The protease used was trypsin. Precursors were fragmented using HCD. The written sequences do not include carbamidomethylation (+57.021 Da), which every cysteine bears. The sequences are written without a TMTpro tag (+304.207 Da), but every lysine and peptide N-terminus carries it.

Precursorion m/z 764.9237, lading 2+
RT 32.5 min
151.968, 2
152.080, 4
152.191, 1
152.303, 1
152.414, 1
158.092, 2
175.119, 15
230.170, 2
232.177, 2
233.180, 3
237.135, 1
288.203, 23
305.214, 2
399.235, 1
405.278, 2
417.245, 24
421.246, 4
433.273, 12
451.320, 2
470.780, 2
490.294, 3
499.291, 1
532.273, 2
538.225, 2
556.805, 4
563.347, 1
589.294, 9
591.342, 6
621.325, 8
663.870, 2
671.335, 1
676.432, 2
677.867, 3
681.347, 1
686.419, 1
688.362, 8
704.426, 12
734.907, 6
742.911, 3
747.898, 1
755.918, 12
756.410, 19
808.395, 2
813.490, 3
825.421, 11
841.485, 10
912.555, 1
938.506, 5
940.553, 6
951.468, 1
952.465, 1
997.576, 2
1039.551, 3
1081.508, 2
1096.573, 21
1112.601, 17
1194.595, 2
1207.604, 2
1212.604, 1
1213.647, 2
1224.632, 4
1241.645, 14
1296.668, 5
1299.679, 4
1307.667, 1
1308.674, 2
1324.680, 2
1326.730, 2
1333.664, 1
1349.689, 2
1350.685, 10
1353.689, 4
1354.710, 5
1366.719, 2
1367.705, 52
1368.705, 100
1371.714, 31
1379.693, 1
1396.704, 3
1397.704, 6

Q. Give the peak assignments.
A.
y1-NH3: 158.092
y1: 175.119
internal HV: 237.135
y2: 288.203
cleaved tag: 305.214
y3-H2O: 399.235
a1: 405.278
y3: 417.245
b5++: 421.246
b1: 433.273
b6++: 470.780
b2: 490.294
b7++: 499.291
y4: 532.273
b8++: 556.805
a3: 563.347
y5: 589.294
b3: 591.342
b9++: 621.325
y6-NH3: 671.335
a4: 676.432
b10++: 677.867
b4-H2O: 686.419
y6: 688.362
b4: 704.426
p-H2O++: 755.918
p-NH3++: 756.410
y7-NH3: 808.395
a5: 813.490
y7: 825.421
b5: 841.485
a6: 912.555
y8: 938.506
b6: 940.553
b7: 997.576
y9: 1039.551
y10: 1096.573
b8: 1112.601
a9: 1213.647
b9: 1241.645

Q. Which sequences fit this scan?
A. QGTLHVGDEIR
Match confidence: confident, 99%

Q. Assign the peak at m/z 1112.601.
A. At m/z 1112.601: b8, corresponding to the first 8 residues (QGTLHVGD), charge 1+.

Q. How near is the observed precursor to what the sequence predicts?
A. Using the theoretical m/z of 764.9238, one obtains an error of -0.1 ppm.

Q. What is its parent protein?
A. Peripheral plasma membrane protein CASK (Cask, O70589), residues 527 to 537.